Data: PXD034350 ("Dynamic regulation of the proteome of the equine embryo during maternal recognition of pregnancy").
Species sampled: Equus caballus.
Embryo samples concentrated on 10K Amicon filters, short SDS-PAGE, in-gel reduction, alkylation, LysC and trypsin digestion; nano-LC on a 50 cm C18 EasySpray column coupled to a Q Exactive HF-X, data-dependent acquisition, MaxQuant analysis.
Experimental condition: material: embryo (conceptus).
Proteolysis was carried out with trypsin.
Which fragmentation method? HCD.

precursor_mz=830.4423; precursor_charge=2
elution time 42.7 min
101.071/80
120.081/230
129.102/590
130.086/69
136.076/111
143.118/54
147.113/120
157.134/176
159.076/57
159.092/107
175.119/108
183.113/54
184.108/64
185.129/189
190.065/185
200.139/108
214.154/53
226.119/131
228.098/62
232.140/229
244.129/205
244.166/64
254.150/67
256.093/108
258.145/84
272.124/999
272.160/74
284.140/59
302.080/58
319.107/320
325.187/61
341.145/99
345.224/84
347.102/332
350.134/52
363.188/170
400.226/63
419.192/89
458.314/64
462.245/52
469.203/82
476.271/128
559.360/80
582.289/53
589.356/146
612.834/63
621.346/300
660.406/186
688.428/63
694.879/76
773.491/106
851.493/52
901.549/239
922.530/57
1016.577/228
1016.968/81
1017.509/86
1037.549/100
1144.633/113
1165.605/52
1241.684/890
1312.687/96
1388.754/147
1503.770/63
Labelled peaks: b2 (272.124) | y11 (1241.684) | a1 (129.102) | y11++ (621.346) | y8 (901.549) | imm F (120.081) | y2 (232.140) | y9 (1016.577) | a2 (244.129) | y6 (660.406) | y12 (1388.754) | int. PQ (226.119) | y10 (1144.633) | y1 (175.119) | y7 (773.491) | int. PQD (341.145) | b3 (419.192) | y3 (345.224) | int. PQDQ (469.203) | imm Q (101.071) | y5 (559.360) | y12++ (694.879) | y4 (458.314) | y11-NH3++ (612.834) | y13 (1503.770) | int. PQDQL (582.289)
Sequences that fit: {"[+57.0215]-VDFPQDQLTTLIGR": "fair", "VD[+57.0215]FPQDQLTTLIGR": "speculative"}
Too few site-determining ions to place the modification firmly.
From protein: Malate dehydrogenase (MDH2, F6TYW4) | Position in protein: 216-229 | Species: Equus caballus | Measured neutral mass: 1658.870 Da